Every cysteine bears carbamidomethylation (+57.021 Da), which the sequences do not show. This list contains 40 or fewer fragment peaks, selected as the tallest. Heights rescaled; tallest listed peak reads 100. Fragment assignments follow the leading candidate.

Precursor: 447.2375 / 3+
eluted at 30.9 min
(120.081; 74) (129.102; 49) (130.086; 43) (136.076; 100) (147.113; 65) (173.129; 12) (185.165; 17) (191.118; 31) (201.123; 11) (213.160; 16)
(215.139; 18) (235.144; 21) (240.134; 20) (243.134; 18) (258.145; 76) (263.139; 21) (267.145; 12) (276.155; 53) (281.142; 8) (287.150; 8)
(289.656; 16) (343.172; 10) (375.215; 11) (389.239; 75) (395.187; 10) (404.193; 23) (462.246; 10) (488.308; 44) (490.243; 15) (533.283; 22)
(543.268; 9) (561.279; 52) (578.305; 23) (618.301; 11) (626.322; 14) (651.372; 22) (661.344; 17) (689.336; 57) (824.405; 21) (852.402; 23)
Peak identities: 147.11 (y_1 +K), 276.16 (y_2 +E), 389.24 (y_3 +L), 488.31 (y_4 +V), 651.37 (y_5 +Y), 375.22 (b_3 +AFR), 561.28 (b_5 +GE), 281.14 (b_5++), 689.34 (b_6 +Q), 852.40 (b_7 +Y), 129.10 (y_1-H2O), 130.09 (y_1-NH3), 258.15 (y_2-H2O), 626.32 (y_10-NH3++), 543.27 (b_5-H2O), 191.12 (a_2), 533.28 (a_5), 661.34 (a_6), 824.41 (a_7), 185.17 (VL-CO internal), 213.16 (VL internal), 215.14 (LE-CO internal), 235.14 (YV-CO internal), 243.13 (LE internal), 263.14 (YV internal), 343.17 (RGE internal), 490.24 (FRGE internal), 120.08 (imm F), 136.08 (imm Y)
Best hit: AFRGEQYVLEK
Reliability: 0.99
PTMs: none
Elemental formula: C61H94N16O18
Monoisotopic mass: 1338.6932 Da
Mass error: -1.9 ppm
Cleavages seen: 7 of 10
From protein: Beta-crystallin B3 (CRYBB3, P19141)
Position in protein: 73-83
Species: Bos taurus
Neutral mass: 1338.691 Da
Order not shown by the fragments: A1-R3, G4-E5

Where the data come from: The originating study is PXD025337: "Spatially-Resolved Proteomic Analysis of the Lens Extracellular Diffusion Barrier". The biological source of the sample is Bos taurus. Protein cleavage by trypsin. These are HCD spectra acquired on Q Exactive Plus.